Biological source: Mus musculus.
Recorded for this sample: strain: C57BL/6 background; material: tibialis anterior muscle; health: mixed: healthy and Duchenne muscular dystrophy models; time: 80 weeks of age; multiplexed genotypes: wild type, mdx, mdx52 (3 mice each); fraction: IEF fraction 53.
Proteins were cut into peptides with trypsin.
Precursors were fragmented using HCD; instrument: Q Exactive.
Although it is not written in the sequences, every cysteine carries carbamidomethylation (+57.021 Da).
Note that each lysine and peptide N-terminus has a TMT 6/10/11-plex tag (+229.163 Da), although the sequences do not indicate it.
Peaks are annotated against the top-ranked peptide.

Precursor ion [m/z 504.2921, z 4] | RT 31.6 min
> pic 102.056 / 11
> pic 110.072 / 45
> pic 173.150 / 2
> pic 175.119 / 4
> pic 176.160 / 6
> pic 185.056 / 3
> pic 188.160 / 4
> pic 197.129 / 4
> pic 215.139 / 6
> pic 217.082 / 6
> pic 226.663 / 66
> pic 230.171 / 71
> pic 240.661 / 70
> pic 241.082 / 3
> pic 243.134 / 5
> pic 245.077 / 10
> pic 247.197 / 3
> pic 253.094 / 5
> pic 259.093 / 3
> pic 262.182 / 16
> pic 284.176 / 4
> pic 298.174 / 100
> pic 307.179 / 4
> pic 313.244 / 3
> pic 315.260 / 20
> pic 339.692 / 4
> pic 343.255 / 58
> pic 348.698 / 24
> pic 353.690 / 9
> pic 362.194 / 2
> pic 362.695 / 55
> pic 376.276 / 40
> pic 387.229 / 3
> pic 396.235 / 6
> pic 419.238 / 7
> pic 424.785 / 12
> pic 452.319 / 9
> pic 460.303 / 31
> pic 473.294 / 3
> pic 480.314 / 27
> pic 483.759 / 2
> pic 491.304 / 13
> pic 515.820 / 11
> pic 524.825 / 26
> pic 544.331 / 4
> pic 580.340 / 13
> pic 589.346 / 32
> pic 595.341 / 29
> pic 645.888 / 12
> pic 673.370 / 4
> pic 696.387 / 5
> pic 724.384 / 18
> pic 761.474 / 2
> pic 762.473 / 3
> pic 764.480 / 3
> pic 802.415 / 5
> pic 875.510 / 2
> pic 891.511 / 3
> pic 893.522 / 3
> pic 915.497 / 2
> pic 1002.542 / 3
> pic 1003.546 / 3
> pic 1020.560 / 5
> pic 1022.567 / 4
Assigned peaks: y(1) at 376.276, y(2) at 491.304, y(3)^2+ at 424.785, y(4)^2+ at 460.303, y(5)^2+ at 524.825, y(6)^2+ at 589.346, y(7)^2+ at 645.888, b(1) at 343.255, b(2) at 480.314, b(2)^2+ at 240.661, b(3) at 595.341, b(3)^2+ at 298.174, b(4) at 724.384, b(4)^2+ at 362.695, b(5)^2+ at 419.238, b(6)^2+ at 483.759, y(2)-18 at 473.294, y(5)-18^2+ at 515.820, y(6)-18^2+ at 580.340, b(4)-18^2+ at 353.690, a(1) at 315.260, a(2) at 452.319, a(4) at 696.387, internal-EL-28 at 215.139, internal-DE-28 at 217.082, internal-EE-18 at 241.082, internal-EL at 243.134, internal-DE at 245.077, internal-HD at 253.094, internal-EE at 259.093, internal-AKD at 544.331, internal-EAKD at 673.370, immonium E at 102.056, immonium H at 110.072, whole tag at 230.171
Candidates:
1. LHDELEEAKDK (0.99)
Modifications: only the fixed ones; Error: +2.1 ppm; Backbone bonds with an ion: 10 of 10; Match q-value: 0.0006; Protein match: Eukaryotic translation initiation factor 4 gamma 3 (Eif4g3, Q80XI3); Taxon: Mus musculus; Neutral mass: 2013.139 Da; Residues the ladder does not order: none